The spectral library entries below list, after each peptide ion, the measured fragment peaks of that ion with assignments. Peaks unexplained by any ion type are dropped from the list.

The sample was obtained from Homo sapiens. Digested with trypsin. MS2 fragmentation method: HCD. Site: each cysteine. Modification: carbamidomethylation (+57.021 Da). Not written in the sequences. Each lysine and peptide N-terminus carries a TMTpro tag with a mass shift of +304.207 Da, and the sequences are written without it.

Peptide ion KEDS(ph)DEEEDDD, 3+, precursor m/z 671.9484
227.066 [17] "internal ED-18"
231.061 [52] "y2-18"
241.081 [22] "internal EE-18"
245.076 [8] "internal ED"
249.071 [46] "y2"
259.092 [7] "internal EE"
305.213 [12] "cleaved tag"
346.088 [6] "y3-18"
364.098 [6] "y3"
369.261 [18] "b1(2+)"
433.782 [22] "b2(2+)"
491.295 [27] "b3(2+)"
525.806 [14] "b4-98(2+)"
583.319 [100] "b5-98(2+)"
632.308 [23] "b5(2+)"
647.840 [79] "b6-98(2+)"
696.829 [28] "b6(2+)"
712.361 [77] "b7-98(2+)"
761.350 [33] "b7(2+)"
776.883 [28] "b8-98(2+)"
825.868 [8] "b8(2+)"
834.396 [23] "b9-98(2+)"
883.385 [7] "b9(2+)"
891.909 [6] "b10-98(2+)"
Est. probability: 99%

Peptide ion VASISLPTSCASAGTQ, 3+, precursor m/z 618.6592
141.065 [7] "internal AS-18"
147.076 [78] "y1"
159.076 [6] "internal AS"
171.112 [14] "internal PT-28"
181.097 [7] "internal PT-18"
199.108 [17] "internal PT"
248.069 [6] "internal SC"
248.124 [13] "y2"
268.129 [12] "internal PTS-18"
286.139 [7] "internal PTS"
287.135 [10] "y3-18"
301.096 [7] "internal SCA-18"
305.214 [13] "cleaved tag"
319.107 [8] "internal SCA"
376.287 [8] "a1"
404.282 [34] "b1"
445.203 [8] "y5-18"
446.170 [7] "internal PTSC"
475.318 [45] "b2"
534.353 [10] "a3"
544.341 [27] "b3-18"
562.350 [100] "b3"
647.440 [11] "a4"
657.424 [17] "b4-18"
675.435 [40] "b4"
734.471 [9] "a5"
744.455 [90] "b5-18"
762.466 [85] "b5"
847.554 [6] "a6"
857.538 [38] "b6-18"
875.549 [35] "b6"
961.400 [8] "y10-18"
979.410 [7] "y10"
Est. probability: 99%